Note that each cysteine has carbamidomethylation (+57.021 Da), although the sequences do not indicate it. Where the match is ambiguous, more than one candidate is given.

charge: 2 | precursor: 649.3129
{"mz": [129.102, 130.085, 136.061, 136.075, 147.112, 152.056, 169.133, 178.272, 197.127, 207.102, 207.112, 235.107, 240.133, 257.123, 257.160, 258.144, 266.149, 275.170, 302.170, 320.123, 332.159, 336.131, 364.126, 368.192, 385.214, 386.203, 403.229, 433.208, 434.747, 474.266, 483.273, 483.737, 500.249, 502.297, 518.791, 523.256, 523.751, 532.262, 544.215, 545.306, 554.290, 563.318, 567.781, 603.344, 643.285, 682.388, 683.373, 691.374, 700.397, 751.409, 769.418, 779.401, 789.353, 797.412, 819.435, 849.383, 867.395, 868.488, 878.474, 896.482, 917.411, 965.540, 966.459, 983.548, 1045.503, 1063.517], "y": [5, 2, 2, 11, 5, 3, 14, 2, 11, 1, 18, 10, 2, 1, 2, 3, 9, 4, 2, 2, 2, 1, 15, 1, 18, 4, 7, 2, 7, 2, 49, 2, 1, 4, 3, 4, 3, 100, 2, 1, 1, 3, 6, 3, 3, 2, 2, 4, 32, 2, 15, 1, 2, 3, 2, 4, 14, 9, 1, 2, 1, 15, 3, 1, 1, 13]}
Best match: YAPVS(+79.97)PTVQQK [firm]
Mods: phosphorylation on S5 | Theoretical neutral mass: 1296.6115 Da | Mass error: -0.2 ppm | Intensity explained: 89% | Bonds covered: 10 of 10 | Observed mass: 1296.611 Da
Identified fragments: {"129.102": "y1-H2O", "130.085": "y1-NH3", "136.075": "imm Y", "147.112": "y1", "169.133": "int(PV-CO)", "197.127": "int(PV)", "207.112": "a2", "235.107": "b2", "257.123": "int(QQ)", "257.160": "y2-H2O", "258.144": "y2-NH3", "275.170": "y2", "332.159": "b3", "364.126": "int(PVS(+79.97))", "385.214": "y7-H3PO4(2+)", "386.203": "y3-NH3", "403.229": "y3", "434.747": "y8-H3PO4(2+)", "483.273": "y9-H3PO4(2+)", "483.737": "y8(2+)", "500.249": "b5-H3PO4", "502.297": "y4", "518.791": "y10-H3PO4(2+)", "523.256": "y9-H2O(2+)", "523.751": "y9-NH3(2+)", "532.262": "y9(2+)", "554.290": "int(PTVQQ)", "567.781": "y10(2+)", "603.344": "y5", "682.388": "y6-H2O", "683.373": "y6-NH3", "700.397": "y6", "769.418": "y7-H3PO4", "797.412": "b8-H3PO4", "849.383": "y7-H2O", "867.395": "y7", "868.488": "y8-H3PO4", "965.540": "y9-H3PO4", "966.459": "y8", "1045.503": "y9-H2O", "1063.517": "y9"}

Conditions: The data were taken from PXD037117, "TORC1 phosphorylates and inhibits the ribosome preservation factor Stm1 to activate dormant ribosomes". The study's record names Saccharomyces cerevisiae and Homo sapiens. Experimental condition: extract: phosphopeptides (Fe(III)-IMAC enrichment). Instrument used: Orbitrap Fusion Lumos.